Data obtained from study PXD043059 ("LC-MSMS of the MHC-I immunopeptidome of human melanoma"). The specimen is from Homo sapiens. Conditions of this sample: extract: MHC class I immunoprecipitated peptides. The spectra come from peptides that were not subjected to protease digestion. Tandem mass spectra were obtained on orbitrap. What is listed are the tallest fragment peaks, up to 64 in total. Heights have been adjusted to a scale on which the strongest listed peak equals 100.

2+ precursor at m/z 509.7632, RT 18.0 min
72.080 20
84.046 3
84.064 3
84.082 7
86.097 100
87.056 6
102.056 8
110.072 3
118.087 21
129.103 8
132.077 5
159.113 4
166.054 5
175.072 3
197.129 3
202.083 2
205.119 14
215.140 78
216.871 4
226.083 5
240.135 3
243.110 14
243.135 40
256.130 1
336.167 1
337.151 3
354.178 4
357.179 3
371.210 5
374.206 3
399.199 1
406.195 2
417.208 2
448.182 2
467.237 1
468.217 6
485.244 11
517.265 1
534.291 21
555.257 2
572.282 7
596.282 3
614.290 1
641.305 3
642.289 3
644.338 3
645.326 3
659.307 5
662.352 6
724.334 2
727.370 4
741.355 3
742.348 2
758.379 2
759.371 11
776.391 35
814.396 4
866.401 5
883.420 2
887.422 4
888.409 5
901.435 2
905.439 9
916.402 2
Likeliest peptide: LENQKNSSV - almost certain
Formula: C41H71N13O17
Precursor mass error: +2.7 ppm
Intensity explained: 82%
Backbone bonds with an ion: 8 of 8
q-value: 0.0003
Measured neutral mass: 1017.512 Da
Order taken from the database: none
Interpreted peaks:
72.080 20 immonium V
84.046 3 immonium E-H2O
84.064 3 unknown
84.082 7 immonium K-NH3
86.097 100 immonium L/I
87.056 6 immonium N
102.056 8 immonium E
110.072 3 unknown
118.087 21 y1
129.103 8 unknown
132.077 5 unknown
159.113 4 unknown
166.054 5 unknown
175.072 3 internal SS
197.129 3 unknown
202.083 2 internal NS
205.119 14 y2
215.140 78 a2
216.871 4 unknown
226.083 5 unknown
240.135 3 unknown
243.110 14 internal NQ
243.135 40 b2
256.130 1 unknown
336.167 1 unknown
337.151 3 unknown
354.178 4 unknown
357.179 3 b3
371.210 5 unknown
374.206 3 unknown
399.199 1 b7-NH3²⁺
406.195 2 y4
417.208 2 internal KNSS
448.182 2 unknown
467.237 1 unknown
468.217 6 b4-NH3
485.244 11 b4
517.265 1 y5-NH3
534.291 21 y5
555.257 2 unknown
572.282 7 unknown
596.282 3 unknown
614.290 1 unknown
641.305 3 unknown
642.289 3 unknown
644.338 3 y6-H2O
645.326 3 y6-NH3
659.307 5 unknown
662.352 6 y6
724.334 2 unknown
727.370 4 b6
741.355 3 unknown
742.348 2 unknown
758.379 2 y7-H2O
759.371 11 y7-NH3
776.391 35 y7
814.396 4 b7
866.401 5 unknown
883.420 2 b8-H2O
887.422 4 y8-H2O
888.409 5 y8-NH3
901.435 2 b8
905.439 9 y8
916.402 2 unknown